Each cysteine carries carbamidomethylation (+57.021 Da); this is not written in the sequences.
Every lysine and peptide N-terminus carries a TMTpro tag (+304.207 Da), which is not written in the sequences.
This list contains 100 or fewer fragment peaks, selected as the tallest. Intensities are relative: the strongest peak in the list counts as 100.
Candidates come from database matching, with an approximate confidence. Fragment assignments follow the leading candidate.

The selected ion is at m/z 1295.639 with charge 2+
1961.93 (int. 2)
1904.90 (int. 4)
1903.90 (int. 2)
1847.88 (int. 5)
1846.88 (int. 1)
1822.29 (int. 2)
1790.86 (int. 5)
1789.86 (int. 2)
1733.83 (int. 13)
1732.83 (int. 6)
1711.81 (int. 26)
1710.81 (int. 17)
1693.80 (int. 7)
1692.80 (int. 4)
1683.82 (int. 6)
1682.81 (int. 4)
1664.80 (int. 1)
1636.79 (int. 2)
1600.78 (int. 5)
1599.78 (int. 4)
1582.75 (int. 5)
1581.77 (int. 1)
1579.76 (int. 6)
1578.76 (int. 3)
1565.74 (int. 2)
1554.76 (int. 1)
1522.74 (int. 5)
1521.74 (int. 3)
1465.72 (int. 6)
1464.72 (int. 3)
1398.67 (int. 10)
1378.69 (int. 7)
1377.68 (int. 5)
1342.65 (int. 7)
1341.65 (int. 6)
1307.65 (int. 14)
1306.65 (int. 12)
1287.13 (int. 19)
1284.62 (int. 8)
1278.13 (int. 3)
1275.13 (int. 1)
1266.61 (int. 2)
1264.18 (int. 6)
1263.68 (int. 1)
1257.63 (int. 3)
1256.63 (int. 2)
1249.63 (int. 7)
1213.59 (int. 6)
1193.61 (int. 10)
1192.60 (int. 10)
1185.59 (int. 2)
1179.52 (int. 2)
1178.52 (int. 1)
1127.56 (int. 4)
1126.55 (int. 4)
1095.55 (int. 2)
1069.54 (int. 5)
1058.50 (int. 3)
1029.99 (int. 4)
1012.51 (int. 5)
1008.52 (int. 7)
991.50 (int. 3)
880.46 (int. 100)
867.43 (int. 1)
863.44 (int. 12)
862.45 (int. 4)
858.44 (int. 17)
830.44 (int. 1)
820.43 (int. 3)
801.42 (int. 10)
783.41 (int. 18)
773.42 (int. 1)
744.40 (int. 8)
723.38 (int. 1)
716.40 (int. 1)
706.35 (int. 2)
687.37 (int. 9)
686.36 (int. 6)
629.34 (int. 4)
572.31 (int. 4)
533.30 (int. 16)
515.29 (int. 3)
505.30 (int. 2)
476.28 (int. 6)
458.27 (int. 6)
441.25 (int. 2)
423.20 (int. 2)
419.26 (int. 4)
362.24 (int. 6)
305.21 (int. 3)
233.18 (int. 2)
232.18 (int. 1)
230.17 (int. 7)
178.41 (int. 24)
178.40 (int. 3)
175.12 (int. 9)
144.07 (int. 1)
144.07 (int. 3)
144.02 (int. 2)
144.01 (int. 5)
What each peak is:
  175.12 y1 +R
  458.27 y4 +P[Oxidation]GI
  515.29 y5 +G
  572.31 y6 +G
  629.34 y7 +G
  686.36 y8 +G
  783.41 y9 +P
  880.46 y10 +P
  1008.52 y11 +Q
  1095.55 y12 +S
  1192.60 y13 +P
  1249.63 y14 +G
  1306.65 y15 +G
  1377.68 y16 +A
  1464.72 y17 +S
  1521.74 y18 +G
  1578.76 y19 +G
  1732.83 y21 +PG
  1789.86 y22 +G
  1846.88 y23 +G
  1903.90 y24 +G
  362.24 b1 +G
  419.26 b2 +G
  476.28 b3 +G
  533.30 b4 +G
  687.37 b6 +PG
  744.40 b7 +G
  801.42 b8 +G
  858.44 b9 +G
  1012.51 b11 +PG
  1069.54 b12 +G
  1126.55 b13 +G
  1213.59 b14 +S
  1284.62 b15 +A
  1341.65 b16 +G
  1398.67 b17 +G
  1582.75 b19 +PS
  1710.81 b20 +Q
  1904.90 b22 +PP
  1961.93 b23 +G
  441.25 y4-17
  863.44 y10-17
  991.50 y11-17
  1266.61 b15-18
  1692.80 b20-18
  505.30 a4
  716.40 a7
  773.42 a8
  830.44 a9
  1185.59 a14
  1256.63 a15
  1554.76 a19
  1682.81 a20
  1287.13 p-17(2+)
  423.20 internal PGGGGP
  305.21 intact tag
  1127.56 b13+i
  1193.61 y13+i
  1257.63 a15+i
  1307.65 y15+i
  1342.65 b16+i
  1378.69 y16+i
  1465.72 y17+i
  1522.74 y18+i
  1579.76 y19+i
  1683.82 a20+i
  1693.80 b20-18+i
  1711.81 b20+i
  1790.86 y22+i
Putative peptide: GGGGPGGGGPGGGSAGGPSQPPGGGGP[Oxidation]GIR
Conf.: moderate

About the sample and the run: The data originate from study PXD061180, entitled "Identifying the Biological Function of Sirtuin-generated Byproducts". The sample was prepared from Homo sapiens. Recorded for this sample: strain: HCT116; material: cell lysate; extract: soluble fraction after 48-58 °C heat gradient; multiplexed treatments: water control, O-acetyl-ADP-ribose, ADP-ribose, nicotinamide, NAD, AMP (1 mM each). The protein sample was treated with trypsin for digestion. The measurements used Orbitrap Fusion Lumos as the mass spectrometer and HCD for fragmentation.